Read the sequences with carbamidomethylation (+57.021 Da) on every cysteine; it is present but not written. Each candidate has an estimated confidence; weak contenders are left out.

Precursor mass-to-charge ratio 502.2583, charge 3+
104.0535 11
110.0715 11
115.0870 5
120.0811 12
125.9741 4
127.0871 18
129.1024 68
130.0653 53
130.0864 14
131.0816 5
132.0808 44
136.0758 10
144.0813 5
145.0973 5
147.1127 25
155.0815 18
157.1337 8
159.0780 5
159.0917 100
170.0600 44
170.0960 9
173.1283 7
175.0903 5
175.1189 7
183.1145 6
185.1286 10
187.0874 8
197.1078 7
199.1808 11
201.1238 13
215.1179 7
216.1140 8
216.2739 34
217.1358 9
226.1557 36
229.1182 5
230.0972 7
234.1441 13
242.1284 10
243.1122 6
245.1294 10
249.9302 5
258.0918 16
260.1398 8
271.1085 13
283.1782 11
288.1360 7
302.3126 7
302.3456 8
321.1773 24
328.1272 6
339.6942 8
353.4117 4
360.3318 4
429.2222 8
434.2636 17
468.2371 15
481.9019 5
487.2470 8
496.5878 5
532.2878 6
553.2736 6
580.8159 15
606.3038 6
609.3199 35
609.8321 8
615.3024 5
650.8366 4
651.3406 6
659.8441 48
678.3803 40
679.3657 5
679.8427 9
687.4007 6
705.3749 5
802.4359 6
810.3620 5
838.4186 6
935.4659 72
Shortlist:
#1 WTGPKPCPFLSSK [0.99]
Monoisotopic mass: 1503.7544 Da
Matched intensity: 62%
Backbone bonds with an ion: 11 of 12
Neutral mass: 1503.753 Da
Peak annotations:
- 120.0811: F immonium
- 127.0871: internal GP-28
- 129.1024: y1-18
- 130.0864: y1-17
- 131.0816: internal TG-28
- 147.1127: y1
- 155.0815: internal GP
- 159.0780: internal TG
- 159.0917: W immonium
- 173.1283: internal LS-28
- 183.1145: internal LS-18
- 201.1238: internal LS
- 217.1358: internal PF-28
- 226.1557: internal PK
- 230.0972: internal PC-28
- 234.1441: y2
- 245.1294: internal PF
- 258.0918: internal PC
- 260.1398: a2
- 283.1782: internal GPK
- 288.1360: b2
- 321.1773: y3
- 339.6942: y6^2+
- 434.2636: y4
- 468.2371: y8^2+
- 496.5878: parent-17^3+
- 532.2878: y9^2+
- 553.2736: b5-17
- 580.8159: y10^2+
- 609.3199: y11^2+
- 650.8366: y12-18^2+
- 651.3406: y12-17^2+
- 659.8441: y12^2+
- 678.3803: y6
- 679.8427: b12^2+
- 810.3620: b7-17
- 838.4186: y7
- 935.4659: y8

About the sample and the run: Sample from Giardia duodenalis assemblage B. Recorded for this sample: strain: WBC6; material: trophozoites; genotype: wild type (untransfected); medium: modified TYI-S-33. Proteolytic enzyme: trypsin. The spectra come from Q Exactive HF, and fragmentation was by HCD.